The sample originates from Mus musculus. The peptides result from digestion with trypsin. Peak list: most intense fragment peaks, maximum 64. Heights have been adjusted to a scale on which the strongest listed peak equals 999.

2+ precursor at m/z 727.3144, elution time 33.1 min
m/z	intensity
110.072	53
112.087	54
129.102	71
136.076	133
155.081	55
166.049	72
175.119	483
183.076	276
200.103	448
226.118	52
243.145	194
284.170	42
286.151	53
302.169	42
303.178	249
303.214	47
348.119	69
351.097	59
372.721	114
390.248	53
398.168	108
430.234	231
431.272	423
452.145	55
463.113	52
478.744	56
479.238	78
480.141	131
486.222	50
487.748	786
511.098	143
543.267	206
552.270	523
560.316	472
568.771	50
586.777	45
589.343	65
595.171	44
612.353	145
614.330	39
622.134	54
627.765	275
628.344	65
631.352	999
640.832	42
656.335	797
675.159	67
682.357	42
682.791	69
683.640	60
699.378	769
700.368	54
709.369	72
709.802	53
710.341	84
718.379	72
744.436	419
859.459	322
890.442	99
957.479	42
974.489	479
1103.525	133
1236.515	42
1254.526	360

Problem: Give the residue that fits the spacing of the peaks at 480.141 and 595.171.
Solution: The gap comes to 115.030. The residue that fits is aspartate (D), residue mass 115.027.

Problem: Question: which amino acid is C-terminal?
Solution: R, arginine.

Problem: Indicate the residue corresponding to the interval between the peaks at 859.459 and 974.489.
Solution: The residue matching the gap of 115.030 is aspartate (D), residue mass 115.027.

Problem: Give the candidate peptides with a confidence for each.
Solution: AQC[+47.9847]EDDLAEKQR
How sure: probable, 90%
Next best: none

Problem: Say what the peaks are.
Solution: 175.119 (y1) | 303.178 (y2) | 431.272 (y3) | 560.316 (y4) | 631.352 (y5) | 744.436 (y6) | 372.721 (y6(2+)) | 859.459 (y7) | 430.234 (y7(2+)) | 974.489 (y8) | 487.748 (y8(2+)) | 1103.525 (y9) | 552.270 (y9(2+)) | 1254.526 (y10) | 627.765 (y10(2+)) | 200.103 (b2) | 351.097 (b3) | 480.141 (b4) | 595.171 (b5) | 286.151 (y2-NH3) | 614.330 (y5-NH3) | 478.744 (y8-H2O(2+)) | 479.238 (y8-NH3(2+)) | 543.267 (y9-H2O(2+)) | 1236.515 (y10-H2O) | 682.791 (y11-H2O(2+)) | 183.076 (b2-NH3) | 463.113 (b4-NH3) | 452.145 (a4) | 511.098 (C[+47.9847]EDD internal) | 112.087 (immonium R-NH3)